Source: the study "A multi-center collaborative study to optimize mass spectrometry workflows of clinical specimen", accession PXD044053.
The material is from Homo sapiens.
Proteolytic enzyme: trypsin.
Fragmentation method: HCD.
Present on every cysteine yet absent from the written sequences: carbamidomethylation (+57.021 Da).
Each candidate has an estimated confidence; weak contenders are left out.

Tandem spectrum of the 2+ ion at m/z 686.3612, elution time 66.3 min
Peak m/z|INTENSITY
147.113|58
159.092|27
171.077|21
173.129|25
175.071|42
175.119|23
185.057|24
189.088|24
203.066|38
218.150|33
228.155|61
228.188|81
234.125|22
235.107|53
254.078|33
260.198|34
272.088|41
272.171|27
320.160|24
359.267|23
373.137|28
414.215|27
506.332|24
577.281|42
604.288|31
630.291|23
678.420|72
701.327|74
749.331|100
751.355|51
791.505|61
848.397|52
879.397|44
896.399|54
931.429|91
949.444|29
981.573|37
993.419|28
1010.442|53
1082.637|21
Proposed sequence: DSSTW[Trp->Kynurenin]LTAFVLK
Estimated probability: 0.90
PTMs: oxidation to kynurenine on W5; Elemental formula: C63H98N14O20; Precursor mass error: -0.2 ppm; Intensity explained: 33%; Source protein: Complement C4-A (C4A, P0C0L4); Precursor neutral mass: 1370.708 Da; Order not fixed by the main ion series: D1-S2, T7-A8
Assignments:
147.113 → y1
260.198 → y2
359.267 → y3
506.332 → y4
678.420 → y6
791.505 → y7
981.573 → y8
1082.637 → y9
203.066 → b2
185.057 → b2-H2O
272.088 → b3-H2O
373.137 → b4-H2O
175.071 → a2
320.160 → int. TAF
159.092 → immonium W